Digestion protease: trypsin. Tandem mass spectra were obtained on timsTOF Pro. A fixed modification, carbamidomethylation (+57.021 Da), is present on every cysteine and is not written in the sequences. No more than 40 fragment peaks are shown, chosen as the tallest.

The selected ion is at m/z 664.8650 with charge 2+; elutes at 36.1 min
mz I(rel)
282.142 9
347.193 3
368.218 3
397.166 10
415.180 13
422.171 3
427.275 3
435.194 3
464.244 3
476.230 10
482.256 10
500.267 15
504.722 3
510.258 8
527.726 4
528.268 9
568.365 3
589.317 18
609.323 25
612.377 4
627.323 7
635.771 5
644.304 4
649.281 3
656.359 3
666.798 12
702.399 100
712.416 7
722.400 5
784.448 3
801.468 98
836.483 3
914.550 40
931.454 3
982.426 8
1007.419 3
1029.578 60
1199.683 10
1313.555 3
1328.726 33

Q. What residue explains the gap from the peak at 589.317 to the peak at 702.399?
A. Gap: 113.082 | Match: leucine or isoleucine (L/I) | Residue mass: 113.084

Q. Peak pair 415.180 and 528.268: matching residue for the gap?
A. A residue mass of 113.084, that of leucine or isoleucine (L/I), matches the observed gap of 113.088.

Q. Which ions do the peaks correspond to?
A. 347.193 -> y3 +AEK | 476.230 -> y4 +E | 589.317 -> y5 +L | 702.399 -> y6 +L | 801.468 -> y7 +V | 914.550 -> y8 +I | 1029.578 -> y9 +D | 1199.683 -> y11 +GI | 415.180 -> b4 | 528.268 -> b5 +I | 784.448 -> y7-NH3 | 282.142 -> b3-H2O | 397.166 -> b4-H2O | 510.258 -> b5-H2O | 609.323 -> b6-H2O | 722.400 -> b7-H2O | 500.267 -> a5 | 656.359 -> prec-NH3++ | 1328.726 -> prec

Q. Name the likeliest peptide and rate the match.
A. EGIDIVLLEAEK, confident

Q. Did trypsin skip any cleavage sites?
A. There are none.

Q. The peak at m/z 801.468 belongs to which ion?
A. It is y7 at m/z 801.468: the last 7 residues (VLLEAEK), charge 1+.

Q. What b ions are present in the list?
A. b4 and b5.

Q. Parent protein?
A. FAD/NAD(P)-binding domain-containing protein (PDIGIT_LOCUS13731, A0A9W4XWA4), residues 29 to 40.